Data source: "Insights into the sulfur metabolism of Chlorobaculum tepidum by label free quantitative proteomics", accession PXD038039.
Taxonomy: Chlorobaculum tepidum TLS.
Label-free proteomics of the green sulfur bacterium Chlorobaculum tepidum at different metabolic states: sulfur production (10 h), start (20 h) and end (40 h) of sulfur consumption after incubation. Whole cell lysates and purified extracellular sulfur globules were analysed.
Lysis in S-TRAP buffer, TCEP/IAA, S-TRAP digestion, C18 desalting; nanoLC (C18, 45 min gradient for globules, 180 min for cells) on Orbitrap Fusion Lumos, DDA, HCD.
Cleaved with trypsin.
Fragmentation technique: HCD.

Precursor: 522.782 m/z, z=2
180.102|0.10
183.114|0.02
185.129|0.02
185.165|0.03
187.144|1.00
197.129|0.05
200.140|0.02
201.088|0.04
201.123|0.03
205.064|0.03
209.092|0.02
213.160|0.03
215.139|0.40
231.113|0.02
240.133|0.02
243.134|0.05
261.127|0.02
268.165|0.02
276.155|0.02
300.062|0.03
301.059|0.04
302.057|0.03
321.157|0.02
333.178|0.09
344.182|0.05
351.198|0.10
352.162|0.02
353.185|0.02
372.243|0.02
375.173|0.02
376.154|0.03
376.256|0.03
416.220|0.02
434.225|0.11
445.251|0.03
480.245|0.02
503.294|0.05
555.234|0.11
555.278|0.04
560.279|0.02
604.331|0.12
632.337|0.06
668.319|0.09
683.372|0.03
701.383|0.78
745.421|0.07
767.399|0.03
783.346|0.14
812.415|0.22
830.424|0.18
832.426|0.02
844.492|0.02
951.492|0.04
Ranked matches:
#1 TLEPGLTGEK (confidence 0.99)
Mods: none
Chemical formula: C45H77N11O17
Backbone bonds with an ion: 6 of 9
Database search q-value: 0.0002
Protein: Protoporphyrinogen IX oxidase (CT1504, Q8KCB9)
Protein's organism: Chlorobaculum tepidum
Measured neutral mass: 1043.549 Da
Ion assignments: 187.144 a2, 197.129 b2-H2O, 215.139 b2, 243.134 internal LE, 268.165 internal PGL, 276.155 y2, 333.178 y3, 344.182 b3, 351.198 y7++, 434.225 y4, 480.245 b5-H2O, 555.278 internal PGLTGE, 604.331 y6, 683.372 y7-H2O, 701.383 y7, 812.415 y8-H2O, 830.424 y8